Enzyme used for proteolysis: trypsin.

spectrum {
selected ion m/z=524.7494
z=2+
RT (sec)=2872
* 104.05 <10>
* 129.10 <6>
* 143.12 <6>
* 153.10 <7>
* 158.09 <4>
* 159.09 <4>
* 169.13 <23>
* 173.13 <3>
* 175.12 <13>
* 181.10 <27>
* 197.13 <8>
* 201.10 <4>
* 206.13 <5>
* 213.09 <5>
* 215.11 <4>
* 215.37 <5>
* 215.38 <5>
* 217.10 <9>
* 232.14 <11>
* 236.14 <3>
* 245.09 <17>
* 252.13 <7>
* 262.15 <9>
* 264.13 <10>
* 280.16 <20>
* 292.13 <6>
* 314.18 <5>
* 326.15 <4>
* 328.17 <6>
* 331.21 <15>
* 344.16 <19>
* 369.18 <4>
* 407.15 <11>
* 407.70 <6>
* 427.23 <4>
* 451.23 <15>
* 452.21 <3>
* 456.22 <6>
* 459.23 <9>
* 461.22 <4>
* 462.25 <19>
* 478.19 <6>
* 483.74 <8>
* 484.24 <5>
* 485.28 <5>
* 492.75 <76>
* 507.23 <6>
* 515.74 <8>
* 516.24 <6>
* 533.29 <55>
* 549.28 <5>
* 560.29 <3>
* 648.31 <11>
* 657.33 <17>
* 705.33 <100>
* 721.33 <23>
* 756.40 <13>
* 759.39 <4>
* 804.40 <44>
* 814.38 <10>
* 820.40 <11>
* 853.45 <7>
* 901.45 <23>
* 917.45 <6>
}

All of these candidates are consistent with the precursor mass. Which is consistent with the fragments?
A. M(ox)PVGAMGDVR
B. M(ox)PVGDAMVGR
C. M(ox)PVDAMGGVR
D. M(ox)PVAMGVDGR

M(ox)PVGDAMVGR, listed as B.

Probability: 99%
Marked peaks: y1+ at 175.12; y2+ at 232.14; y3+ at 331.21; y4+ at 462.25; y5+ at 533.29; y6+ at 648.31; y7+ at 705.33; y8+ at 804.40; y9+ at 901.45; y9++ at 451.23; b2+ at 245.09; b3+ at 344.16; y1-NH3+ at 158.09; y2-NH3+ at 215.11; y3-NH3+ at 314.18; b2-CH4SO+ at 181.10; b3-CH4SO+ at 280.16; b3-H2O+ at 326.15; b5-CH4SO+ at 452.21; a2+ at 217.10; precursor-CH4SO++ at 492.75; precursor-H2O++ at 515.74; precursor-NH3++ at 516.24; internal PV-CO at 169.13; internal PV at 197.13; internal PVGD at 369.18; imm. M at 104.05